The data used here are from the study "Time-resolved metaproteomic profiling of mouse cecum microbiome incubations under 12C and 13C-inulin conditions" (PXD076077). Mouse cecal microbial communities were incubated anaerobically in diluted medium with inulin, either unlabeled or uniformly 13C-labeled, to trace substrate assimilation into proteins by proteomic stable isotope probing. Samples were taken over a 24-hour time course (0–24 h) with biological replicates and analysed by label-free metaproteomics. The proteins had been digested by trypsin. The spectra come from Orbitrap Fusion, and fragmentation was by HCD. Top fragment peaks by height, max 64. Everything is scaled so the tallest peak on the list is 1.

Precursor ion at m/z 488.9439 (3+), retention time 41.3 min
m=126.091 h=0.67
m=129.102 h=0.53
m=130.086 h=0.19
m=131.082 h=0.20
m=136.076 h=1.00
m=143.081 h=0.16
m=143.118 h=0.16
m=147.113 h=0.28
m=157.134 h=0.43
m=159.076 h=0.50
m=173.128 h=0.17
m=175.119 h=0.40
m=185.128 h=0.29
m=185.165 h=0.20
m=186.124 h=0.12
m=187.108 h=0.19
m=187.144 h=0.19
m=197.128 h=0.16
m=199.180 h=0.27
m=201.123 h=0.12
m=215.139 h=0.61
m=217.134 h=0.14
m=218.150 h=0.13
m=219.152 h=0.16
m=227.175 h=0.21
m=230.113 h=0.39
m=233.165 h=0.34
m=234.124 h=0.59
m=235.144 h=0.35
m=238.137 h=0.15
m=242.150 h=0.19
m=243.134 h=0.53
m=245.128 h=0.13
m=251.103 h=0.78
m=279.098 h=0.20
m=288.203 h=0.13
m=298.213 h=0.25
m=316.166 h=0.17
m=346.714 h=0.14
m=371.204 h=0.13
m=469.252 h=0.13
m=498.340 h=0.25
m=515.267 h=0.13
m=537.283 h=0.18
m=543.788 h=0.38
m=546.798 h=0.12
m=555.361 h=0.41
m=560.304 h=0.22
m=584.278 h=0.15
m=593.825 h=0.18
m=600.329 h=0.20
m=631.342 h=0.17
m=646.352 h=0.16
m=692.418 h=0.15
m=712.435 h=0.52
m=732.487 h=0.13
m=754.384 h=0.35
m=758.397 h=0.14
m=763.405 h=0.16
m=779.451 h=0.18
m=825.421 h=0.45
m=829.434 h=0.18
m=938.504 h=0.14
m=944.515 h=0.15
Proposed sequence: TGALLAIAGIDHNAK
Assignment confidence: confident
Other contenders: none
Explained intensity: 21%; Measured neutral mass: 1463.810 Da
Fragment annotation:
m=126.091 h=0.67 [?]
m=129.102 h=0.53 [y1-H2O]
m=130.086 h=0.19 [y1-NH3]
m=131.082 h=0.20 [a2]
m=136.076 h=1.00 [?]
m=143.081 h=0.16 [?]
m=143.118 h=0.16 [?]
m=147.113 h=0.28 [y1]
m=157.134 h=0.43 [?]
m=159.076 h=0.50 [b2]
m=173.128 h=0.17 [?]
m=175.119 h=0.40 [?]
m=185.128 h=0.29 [?]
m=185.165 h=0.20 [?]
m=186.124 h=0.12 [?]
m=187.108 h=0.19 [?]
m=187.144 h=0.19 [?]
m=197.128 h=0.16 [?]
m=199.180 h=0.27 [?]
m=201.123 h=0.12 [y2-NH3]
m=215.139 h=0.61 [?]
m=217.134 h=0.14 [?]
m=218.150 h=0.13 [y2]
m=219.152 h=0.16 [?]
m=227.175 h=0.21 [?]
m=230.113 h=0.39 [b3]
m=233.165 h=0.34 [?]
m=234.124 h=0.59 [?]
m=235.144 h=0.35 [?]
m=238.137 h=0.15 [?]
m=242.150 h=0.19 [?]
m=243.134 h=0.53 [?]
m=245.128 h=0.13 [?]
m=251.103 h=0.78 [?]
m=279.098 h=0.20 [?]
m=288.203 h=0.13 [?]
m=298.213 h=0.25 [?]
m=316.166 h=0.17 [?]
m=346.714 h=0.14 [?]
m=371.204 h=0.13 [?]
m=469.252 h=0.13 [y4]
m=498.340 h=0.25 [?]
m=515.267 h=0.13 [?]
m=537.283 h=0.18 [?]
m=543.788 h=0.38 [?]
m=546.798 h=0.12 [?]
m=555.361 h=0.41 [?]
m=560.304 h=0.22 [?]
m=584.278 h=0.15 [y5]
m=593.825 h=0.18 [?]
m=600.329 h=0.20 [?]
m=631.342 h=0.17 [?]
m=646.352 h=0.16 [?]
m=692.418 h=0.15 [?]
m=712.435 h=0.52 [?]
m=732.487 h=0.13 [?]
m=754.384 h=0.35 [y7]
m=758.397 h=0.14 [?]
m=763.405 h=0.16 [?]
m=779.451 h=0.18 [?]
m=825.421 h=0.45 [y8]
m=829.434 h=0.18 [?]
m=938.504 h=0.14 [y9]
m=944.515 h=0.15 [?]
Further peaks fit a co-eluting peptide: NFIGSYSHGPLLR (3+), giving y1 175.119, y2 288.203, y4 498.340, y5 555.361, y6 692.418, y7 779.451